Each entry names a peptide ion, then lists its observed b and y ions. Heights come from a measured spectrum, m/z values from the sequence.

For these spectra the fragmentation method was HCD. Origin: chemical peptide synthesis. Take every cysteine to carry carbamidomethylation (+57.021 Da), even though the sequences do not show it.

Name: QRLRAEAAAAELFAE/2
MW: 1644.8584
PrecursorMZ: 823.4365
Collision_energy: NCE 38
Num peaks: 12
148.060 26 y1
219.098 7 y2
448.757 7 b8++
484.275 10 b9++
519.794 18 b10++
584.315 100 b11++
640.857 28 b12++
714.391 16 b13++
749.910 12 b14++
759.407 19 y14++
1038.580 4 b10
1167.623 6 b11

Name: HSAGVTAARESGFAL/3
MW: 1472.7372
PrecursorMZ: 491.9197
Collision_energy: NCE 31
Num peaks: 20
132.102 68 y1
203.139 29 y2
225.098 33 b2
296.135 6 b3
353.157 4 b4
426.228 2 b9++
452.225 11 b5
534.265 2 b11++
553.273 2 b6
562.776 57 b12++
623.304 8 y6
636.310 100 b13++
671.829 60 b14++
779.405 1 y7
850.442 2 y8
851.448 1 b9
921.479 1 y9
1124.544 3 b12
1178.616 1 y12
1271.613 1 b13

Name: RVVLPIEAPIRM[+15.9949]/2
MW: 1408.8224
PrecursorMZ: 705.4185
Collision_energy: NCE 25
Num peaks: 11
166.053 56 y1
355.245 12 b3
468.329 22 b4
603.328 74 y5
622.896 100 b11++
807.509 89 b7
878.546 24 b8
942.508 16 y8
1088.683 9 b10
1154.660 12 y10
1253.729 9 y11

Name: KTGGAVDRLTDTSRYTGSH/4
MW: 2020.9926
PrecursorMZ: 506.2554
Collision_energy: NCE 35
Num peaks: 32
156.077 100 y1
230.150 3 b2
243.109 10 y2
300.130 3 y3
344.193 1 b4
401.178 3 y4
404.191 1 y7++
415.230 1 b5
454.715 33 y8++
465.232 6 y12+++
512.228 1 y9++
536.597 2 y14+++
541.281 1 b15+++
557.796 3 b11++
560.276 2 y15+++
562.752 2 y10++
564.241 2 y5
574.964 1 b16+++
579.283 9 y16+++
598.291 51 y17+++
608.320 3 b12++
619.294 2 y11++
622.982 4 b18+++
631.973 80 y18+++
697.345 4 y12++
754.858 2 y13++
804.392 6 y14++
839.911 3 y15++
868.422 7 y16++
896.932 11 y17++
908.422 2 y8
1023.449 1 y9

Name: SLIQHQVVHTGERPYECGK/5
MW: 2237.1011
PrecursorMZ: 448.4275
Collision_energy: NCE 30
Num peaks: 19
147.113 13 y1
201.123 15 b2
204.134 100 y2
364.165 5 y3
377.165 6 y6++
445.203 9 y11+++
478.226 9 y12+++
511.249 5 y13+++
548.248 22 y9++
598.772 20 y10++
599.621 41 y15+++
625.655 2 b16+++
642.308 3 y16+++
667.301 15 y11++
680.002 2 y17+++
716.836 10 y12++
753.324 4 y6
766.370 8 y13++
830.399 8 y14++

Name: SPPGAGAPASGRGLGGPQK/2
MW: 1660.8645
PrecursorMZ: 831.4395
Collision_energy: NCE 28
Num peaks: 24
185.092 37 b2
282.145 3 b3
339.166 5 b4
410.203 18 b5
429.246 3 y4
467.225 8 b6
486.267 10 y5
538.262 68 b7
562.812 4 y12++
626.841 9 y14++
662.360 9 y15++
739.397 100 y17++
758.387 16 b18++
787.924 90 y18++
869.495 4 y9
956.527 5 y10
1124.617 94 y12
1176.612 8 b14
1195.654 7 y13
1252.676 27 y14
1290.655 4 b16
1323.713 4 y15
1380.734 12 y16
1477.787 58 y17

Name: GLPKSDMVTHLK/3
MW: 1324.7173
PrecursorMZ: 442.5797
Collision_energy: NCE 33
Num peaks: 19
147.113 29 y1
171.113 39 b2
199.132 2 y3++
249.655 7 y4++
260.197 26 y2
299.190 5 y5++
396.261 4 b4
397.256 34 y3
465.739 6 y8++
498.303 83 y4
529.787 40 y9++
578.313 68 y10++
597.372 34 y5
598.320 34 b6
728.412 17 y6
729.360 18 b7
843.439 16 y7
930.471 100 y8
1058.566 16 y9

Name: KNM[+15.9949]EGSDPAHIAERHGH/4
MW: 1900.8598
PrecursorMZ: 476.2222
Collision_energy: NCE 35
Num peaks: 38
156.077 57 y1
195.594 1 b3++
213.098 10 y2
236.117 4 y6+++
243.145 3 b2
253.633 2 y4++
260.115 6 b4++
288.626 3 b5++
319.499 27 y8+++
332.142 2 b6++
343.178 4 y9+++
350.157 4 y3
353.673 9 y6++
375.528 100 y10+++
389.655 2 b7++
390.181 8 b3
410.215 40 y7++
413.871 5 y11+++
461.889 2 y13+++
478.744 64 y8++
506.258 6 y4
514.263 37 y9++
519.223 8 b4
542.230 3 b10++
562.789 60 y10++
576.245 6 b5
620.302 9 y11++
635.301 8 y5
663.277 4 b6
663.819 5 y12++
692.329 14 y13++
706.338 40 y6
756.851 4 y14++
778.304 33 b7
819.422 23 y7
946.393 3 b9
956.481 3 y8
1027.518 1 y9

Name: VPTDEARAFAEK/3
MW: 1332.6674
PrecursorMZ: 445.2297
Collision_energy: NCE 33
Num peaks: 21
147.113 37 y1
197.128 5 b2
276.155 9 y2
298.176 1 b3
347.193 7 y3
361.203 1 y6++
396.722 17 y7++
413.203 1 b4
461.243 18 y8++
494.261 3 y4
518.757 29 y9++
529.767 1 b10++
542.246 1 b5
565.298 3 y5
569.280 100 y10++
617.807 61 y11++
721.399 1 y6
792.436 5 y7
921.479 5 y8
1036.506 9 y9
1137.553 11 y10